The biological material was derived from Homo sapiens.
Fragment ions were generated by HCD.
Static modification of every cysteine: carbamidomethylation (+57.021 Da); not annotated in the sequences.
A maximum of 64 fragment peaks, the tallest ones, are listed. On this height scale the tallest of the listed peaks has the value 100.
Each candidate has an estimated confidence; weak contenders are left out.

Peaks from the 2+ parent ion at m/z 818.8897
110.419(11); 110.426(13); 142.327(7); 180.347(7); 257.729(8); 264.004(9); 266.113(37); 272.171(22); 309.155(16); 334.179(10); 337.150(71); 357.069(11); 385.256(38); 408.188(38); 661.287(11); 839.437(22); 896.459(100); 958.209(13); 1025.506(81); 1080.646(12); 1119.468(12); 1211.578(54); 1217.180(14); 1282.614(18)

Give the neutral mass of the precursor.
1635.765 Da, where the mass equals 2 times (m/z − 1.00728).

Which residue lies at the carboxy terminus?
Arginine, R.

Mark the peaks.
y2 +PR (272.171) | y3 +L (385.256) | y7 (839.437) | y8 +G (896.459) | y9 +E (1025.506) | y10 +W (1211.578) | y11 +A (1282.614) | b3-H2O (266.113) | b4-H2O (337.150) | b5-H2O (408.188)

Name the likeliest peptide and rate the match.
EGPAAWEGPNQDLPR (very strong, 99%)

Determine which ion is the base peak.
The peak at m/z 896.459 comes from y8, that is, the last 8 residues (GPNQDLPR), charge 1+.